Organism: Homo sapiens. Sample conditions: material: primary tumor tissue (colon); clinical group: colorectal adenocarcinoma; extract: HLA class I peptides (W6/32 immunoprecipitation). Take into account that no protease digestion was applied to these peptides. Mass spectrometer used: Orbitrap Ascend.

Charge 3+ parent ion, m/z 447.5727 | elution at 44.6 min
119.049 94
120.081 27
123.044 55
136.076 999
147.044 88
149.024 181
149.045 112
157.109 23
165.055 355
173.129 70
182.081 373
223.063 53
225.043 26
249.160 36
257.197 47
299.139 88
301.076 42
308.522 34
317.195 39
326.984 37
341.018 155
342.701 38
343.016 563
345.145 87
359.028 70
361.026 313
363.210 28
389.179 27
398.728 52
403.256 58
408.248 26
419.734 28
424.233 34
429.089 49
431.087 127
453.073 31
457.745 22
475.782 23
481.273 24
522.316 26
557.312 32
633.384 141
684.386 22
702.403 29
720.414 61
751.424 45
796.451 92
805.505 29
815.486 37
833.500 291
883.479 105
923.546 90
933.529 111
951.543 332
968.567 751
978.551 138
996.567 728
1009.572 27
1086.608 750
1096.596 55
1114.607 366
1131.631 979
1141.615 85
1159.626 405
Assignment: RKYGKSLYYY (99%)
Formula: C65H93N15O16
Cleavages seen: 5 of 9
Neutral mass: 1339.696 Da
Peak identities:
119.049 94 n/a
120.081 27 n/a
123.044 55 n/a
136.076 999 immonium Y
147.044 88 n/a
149.024 181 n/a
149.045 112 n/a
157.109 23 n/a
165.055 355 n/a
173.129 70 n/a
182.081 373 y1
223.063 53 n/a
225.043 26 n/a
249.160 36 n/a
257.197 47 n/a
299.139 88 n/a
301.076 42 n/a
308.522 34 n/a
317.195 39 b5 2+
326.984 37 n/a
341.018 155 n/a
342.701 38 n/a
343.016 563 n/a
345.145 87 y2
359.028 70 n/a
361.026 313 n/a
363.210 28 n/a
389.179 27 n/a
398.728 52 n/a
403.256 58 n/a
408.248 26 b7-H2O 2+
419.734 28 n/a
424.233 34 n/a
429.089 49 n/a
431.087 127 n/a
453.073 31 n/a
457.745 22 n/a
475.782 23 n/a
481.273 24 n/a
522.316 26 n/a
557.312 32 n/a
633.384 141 b5
684.386 22 n/a
702.403 29 b6-H2O
720.414 61 b6
751.424 45 n/a
796.451 92 n/a
805.505 29 a7
815.486 37 b7-H2O
833.500 291 b7
883.479 105 n/a
923.546 90 n/a
933.529 111 n/a
951.543 332 n/a
968.567 751 a8
978.551 138 b8-H2O
996.567 728 b8
1009.572 27 n/a
1086.608 750 n/a
1096.596 55 n/a
1114.607 366 n/a
1131.631 979 a9
1141.615 85 b9-H2O
1159.626 405 b9